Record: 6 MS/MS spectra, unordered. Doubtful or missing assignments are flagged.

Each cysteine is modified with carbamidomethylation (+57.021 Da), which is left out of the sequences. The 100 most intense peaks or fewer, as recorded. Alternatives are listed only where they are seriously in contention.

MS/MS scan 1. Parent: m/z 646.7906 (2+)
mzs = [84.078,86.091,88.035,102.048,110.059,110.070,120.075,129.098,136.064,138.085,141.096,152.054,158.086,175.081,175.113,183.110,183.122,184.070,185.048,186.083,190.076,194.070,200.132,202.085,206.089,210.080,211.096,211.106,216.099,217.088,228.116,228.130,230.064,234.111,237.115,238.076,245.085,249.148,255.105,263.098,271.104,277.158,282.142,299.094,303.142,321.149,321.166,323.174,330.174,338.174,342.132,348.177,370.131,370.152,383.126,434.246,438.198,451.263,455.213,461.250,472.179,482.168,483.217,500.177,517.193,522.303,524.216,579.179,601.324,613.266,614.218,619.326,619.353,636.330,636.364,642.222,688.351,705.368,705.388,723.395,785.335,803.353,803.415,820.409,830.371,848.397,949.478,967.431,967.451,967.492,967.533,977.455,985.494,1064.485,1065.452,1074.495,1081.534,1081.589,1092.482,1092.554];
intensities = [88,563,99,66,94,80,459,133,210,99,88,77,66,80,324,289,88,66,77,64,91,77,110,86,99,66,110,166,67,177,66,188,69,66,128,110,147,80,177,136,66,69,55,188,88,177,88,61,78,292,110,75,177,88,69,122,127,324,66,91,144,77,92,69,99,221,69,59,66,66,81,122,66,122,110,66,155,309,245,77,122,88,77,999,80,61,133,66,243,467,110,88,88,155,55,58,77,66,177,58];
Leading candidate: LNFDS(+79.97)NALYR, 85% / another sequence or form, 15%
Molecular formula: C54H82N15O20P
Intensity explained: 24%
Backbone bonds with an ion: 4 of 9
Taxon: Bacillus subtilis
Observed mass: 1291.567 Da
Annotated peaks: 211.106 is b2-NH3, 228.130 is b2, 321.149 is y2-NH3, 434.246 is y3-NH3, 451.263 is y3, 522.303 is y4, 524.216 is y8-H2O++, 619.326 is y5-NH3, 705.368 is y6-H3PO4, 785.335 is y6-H2O, 803.353 is y6, 820.409 is y7-H3PO4, 967.451 is y8-H3PO4, 1065.452 is y8

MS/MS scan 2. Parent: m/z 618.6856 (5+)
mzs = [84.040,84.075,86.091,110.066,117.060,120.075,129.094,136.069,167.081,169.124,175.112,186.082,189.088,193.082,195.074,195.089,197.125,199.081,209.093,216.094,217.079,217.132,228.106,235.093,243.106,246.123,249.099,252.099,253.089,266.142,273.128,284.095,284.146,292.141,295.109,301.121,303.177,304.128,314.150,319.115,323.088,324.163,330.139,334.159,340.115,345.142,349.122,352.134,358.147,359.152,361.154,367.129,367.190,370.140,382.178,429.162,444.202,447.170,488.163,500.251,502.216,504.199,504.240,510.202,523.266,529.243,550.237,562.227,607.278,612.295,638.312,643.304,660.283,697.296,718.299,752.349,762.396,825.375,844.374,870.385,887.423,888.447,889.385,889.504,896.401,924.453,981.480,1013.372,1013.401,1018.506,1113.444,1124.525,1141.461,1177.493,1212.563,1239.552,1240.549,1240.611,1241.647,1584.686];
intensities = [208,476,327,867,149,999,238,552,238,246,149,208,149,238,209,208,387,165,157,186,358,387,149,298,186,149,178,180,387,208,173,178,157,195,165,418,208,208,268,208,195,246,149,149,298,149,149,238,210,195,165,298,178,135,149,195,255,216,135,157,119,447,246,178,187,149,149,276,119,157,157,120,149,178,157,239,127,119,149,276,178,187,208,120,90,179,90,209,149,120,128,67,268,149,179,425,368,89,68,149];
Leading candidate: KGAEHDNHHDVPVSTDPFSQEVYHGISS, 35% / another sequence or form, 65%
Observed mass: 3088.392 Da
Annotated peaks: 193.082 is y2, 500.251 is y5, 523.266 is b5, 562.227 is b10-H2O++, 660.283 is b12-H2O++, 870.385 is b16++, 889.385 is b8, 1141.461 is b10

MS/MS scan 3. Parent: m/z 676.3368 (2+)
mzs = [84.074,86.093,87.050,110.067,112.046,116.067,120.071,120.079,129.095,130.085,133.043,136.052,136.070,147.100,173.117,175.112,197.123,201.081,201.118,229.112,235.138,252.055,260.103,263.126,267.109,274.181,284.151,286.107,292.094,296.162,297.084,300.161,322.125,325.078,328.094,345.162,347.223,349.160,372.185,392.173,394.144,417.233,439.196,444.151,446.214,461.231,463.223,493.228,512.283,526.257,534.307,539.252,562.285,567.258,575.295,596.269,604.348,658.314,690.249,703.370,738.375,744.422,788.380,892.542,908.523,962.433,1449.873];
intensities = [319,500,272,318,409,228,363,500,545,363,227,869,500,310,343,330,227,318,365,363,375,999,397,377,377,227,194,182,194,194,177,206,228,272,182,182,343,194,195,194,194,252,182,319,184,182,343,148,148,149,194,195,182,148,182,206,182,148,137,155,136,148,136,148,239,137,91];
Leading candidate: CVRLVQGDYNK, 30% / another sequence or form, 70%
Observed mass: 1350.659 Da
Annotated peaks: 130.085 is y1-NH3, 133.043 is a1, 260.103 is b2, 539.252 is y4, 596.269 is y5

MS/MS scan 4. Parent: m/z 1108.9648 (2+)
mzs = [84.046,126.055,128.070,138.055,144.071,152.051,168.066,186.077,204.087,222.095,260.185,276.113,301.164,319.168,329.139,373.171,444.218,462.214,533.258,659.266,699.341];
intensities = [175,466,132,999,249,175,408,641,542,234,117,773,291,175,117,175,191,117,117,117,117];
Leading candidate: none found
Observed mass: 2215.915 Da

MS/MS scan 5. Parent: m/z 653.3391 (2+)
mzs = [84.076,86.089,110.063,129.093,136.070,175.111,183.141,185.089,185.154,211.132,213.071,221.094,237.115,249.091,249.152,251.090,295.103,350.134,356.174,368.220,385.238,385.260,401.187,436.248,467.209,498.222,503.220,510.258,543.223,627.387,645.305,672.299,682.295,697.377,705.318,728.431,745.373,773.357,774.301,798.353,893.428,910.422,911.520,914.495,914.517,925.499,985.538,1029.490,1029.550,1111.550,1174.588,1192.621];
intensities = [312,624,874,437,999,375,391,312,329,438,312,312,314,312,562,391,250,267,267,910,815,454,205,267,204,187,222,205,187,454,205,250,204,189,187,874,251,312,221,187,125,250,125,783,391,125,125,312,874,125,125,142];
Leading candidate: LYDGETLEPLR, 80% / another sequence or form, 20%
Observed mass: 1304.664 Da
Annotated peaks: 385.260 is y3, 627.387 is y5, 728.431 is y6, 914.495 is y8, 1174.588 is y10-H2O

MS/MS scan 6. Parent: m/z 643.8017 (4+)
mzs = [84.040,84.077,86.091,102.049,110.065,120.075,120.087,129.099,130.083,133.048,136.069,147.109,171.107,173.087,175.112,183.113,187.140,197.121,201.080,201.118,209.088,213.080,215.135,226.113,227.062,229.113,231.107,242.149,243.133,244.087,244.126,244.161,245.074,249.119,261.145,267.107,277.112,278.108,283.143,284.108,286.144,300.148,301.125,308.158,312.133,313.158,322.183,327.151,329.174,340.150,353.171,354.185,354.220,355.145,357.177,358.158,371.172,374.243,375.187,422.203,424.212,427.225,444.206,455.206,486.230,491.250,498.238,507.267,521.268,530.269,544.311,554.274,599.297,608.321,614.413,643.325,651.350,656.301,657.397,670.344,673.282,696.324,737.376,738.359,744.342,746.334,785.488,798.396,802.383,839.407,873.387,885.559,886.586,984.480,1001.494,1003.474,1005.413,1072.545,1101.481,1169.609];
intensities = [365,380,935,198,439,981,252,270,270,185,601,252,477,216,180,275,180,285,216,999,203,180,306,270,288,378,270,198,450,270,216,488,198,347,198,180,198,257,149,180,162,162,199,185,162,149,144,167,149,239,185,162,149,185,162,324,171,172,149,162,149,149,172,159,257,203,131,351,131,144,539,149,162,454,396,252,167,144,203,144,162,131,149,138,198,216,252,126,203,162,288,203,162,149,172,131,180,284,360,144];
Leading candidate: no peptide assigned
Observed mass: 2571.178 Da

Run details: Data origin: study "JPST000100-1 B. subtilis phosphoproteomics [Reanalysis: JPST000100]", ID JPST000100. Derived from Bacillus subtilis. The protein sample was treated with trypsin for digestion. Spectrometer: TripleTOF 5600.